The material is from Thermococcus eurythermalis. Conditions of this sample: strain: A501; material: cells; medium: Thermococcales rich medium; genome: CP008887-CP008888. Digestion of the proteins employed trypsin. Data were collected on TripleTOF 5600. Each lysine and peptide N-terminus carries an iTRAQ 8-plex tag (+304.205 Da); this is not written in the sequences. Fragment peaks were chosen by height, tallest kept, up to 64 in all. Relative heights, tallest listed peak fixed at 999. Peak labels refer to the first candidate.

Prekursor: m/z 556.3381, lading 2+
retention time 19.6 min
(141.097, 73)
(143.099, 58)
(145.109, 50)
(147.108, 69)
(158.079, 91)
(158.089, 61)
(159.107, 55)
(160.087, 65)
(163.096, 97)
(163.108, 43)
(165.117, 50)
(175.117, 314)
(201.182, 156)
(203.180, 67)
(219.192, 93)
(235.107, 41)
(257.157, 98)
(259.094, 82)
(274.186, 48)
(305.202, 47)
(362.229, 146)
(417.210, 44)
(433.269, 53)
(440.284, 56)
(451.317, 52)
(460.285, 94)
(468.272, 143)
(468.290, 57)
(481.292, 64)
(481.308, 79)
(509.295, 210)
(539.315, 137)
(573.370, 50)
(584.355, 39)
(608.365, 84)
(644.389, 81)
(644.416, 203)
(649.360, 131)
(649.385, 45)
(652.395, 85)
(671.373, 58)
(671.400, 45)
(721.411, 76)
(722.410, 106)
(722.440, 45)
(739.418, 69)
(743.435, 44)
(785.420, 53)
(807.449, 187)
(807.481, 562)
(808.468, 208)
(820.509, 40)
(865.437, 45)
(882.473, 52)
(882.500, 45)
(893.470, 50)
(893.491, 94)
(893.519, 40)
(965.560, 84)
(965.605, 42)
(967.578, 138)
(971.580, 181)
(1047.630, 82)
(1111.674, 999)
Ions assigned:
- 158.089: y(1)-NH3
- 175.117: y(1)
- 257.157: y(2)-NH3
- 274.186: y(2)
- 440.284: a(1)
- 460.285: y(4)
- 468.272: b(1)
- 539.315: b(2)
- 573.370: y(5)
- 644.416: y(6)
- 652.395: b(3)
- 721.411: b(4)-H2O
- 739.418: b(4)
- 1111.674: parent
Candidate sequences:
- YAISVVR 99%
Mods: only the fixed ones
Molecular formula: C44[13C]7H86N13[15N]O13
Theoretical neutral mass: 1110.6704 Da
Explained intensity: 35%
From protein: Nucleoside diphosphate kinase (ndk, A0A097QVG0)
Taxon: Thermococcus eurythermalis
Neutral mass: 1110.662 Da
Order taken from the database: none